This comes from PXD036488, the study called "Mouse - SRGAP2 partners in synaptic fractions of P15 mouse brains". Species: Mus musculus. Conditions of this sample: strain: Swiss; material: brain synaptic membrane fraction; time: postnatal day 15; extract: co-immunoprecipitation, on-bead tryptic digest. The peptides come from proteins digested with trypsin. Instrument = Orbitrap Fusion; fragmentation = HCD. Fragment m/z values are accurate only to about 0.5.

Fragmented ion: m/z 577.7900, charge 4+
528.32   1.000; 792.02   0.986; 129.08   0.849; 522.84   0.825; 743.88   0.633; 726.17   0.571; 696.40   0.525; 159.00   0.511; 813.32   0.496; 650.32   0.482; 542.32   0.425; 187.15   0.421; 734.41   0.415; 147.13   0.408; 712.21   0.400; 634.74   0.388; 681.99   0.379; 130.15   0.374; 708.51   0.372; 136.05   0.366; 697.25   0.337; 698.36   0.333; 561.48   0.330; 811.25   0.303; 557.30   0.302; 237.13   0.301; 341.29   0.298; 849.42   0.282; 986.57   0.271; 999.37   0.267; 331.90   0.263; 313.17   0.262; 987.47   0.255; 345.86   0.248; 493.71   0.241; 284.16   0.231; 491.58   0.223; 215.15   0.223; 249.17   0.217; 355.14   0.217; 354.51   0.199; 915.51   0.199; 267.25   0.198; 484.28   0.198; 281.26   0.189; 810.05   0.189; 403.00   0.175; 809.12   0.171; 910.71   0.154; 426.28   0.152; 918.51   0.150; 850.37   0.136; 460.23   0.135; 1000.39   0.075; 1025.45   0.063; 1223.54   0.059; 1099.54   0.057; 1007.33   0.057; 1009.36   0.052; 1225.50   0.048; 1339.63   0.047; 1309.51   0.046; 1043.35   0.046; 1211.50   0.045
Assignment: TYRGM[Oxidation]TPGEAEIHFLENAKK 99%
Modifications: oxidation on M5
Calculated mass: 2307.1318 Da
Cleavages seen: 10 of 19
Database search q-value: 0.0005
From protein: Band 4.1-like protein 1 (Epb41l1, Q9Z2H5)
Organism: Mus musculus
Measured neutral mass: 2307.131 Da
Order not fixed by the main ion series: T1-Y2, R3-M5, G8-E9, A10-E11, F14-E16, N17-K19
Peak labels: y14³⁺ at 528.32, y14²⁺ at 792.02, y1-H2O at 129.08, y13²⁺ at 743.88, b6 at 726.17, y11²⁺ at 650.32, y1 at 147.13, y18³⁺ at 681.99, imm Y at 136.05, a2 at 237.13, y7 at 849.42, y8 at 986.57, b5²⁺ at 313.17, y8²⁺ at 493.71, y7+i at 850.37, y4 at 460.23, y9 at 1099.54, b9 at 1009.36, y10-NH3 at 1211.50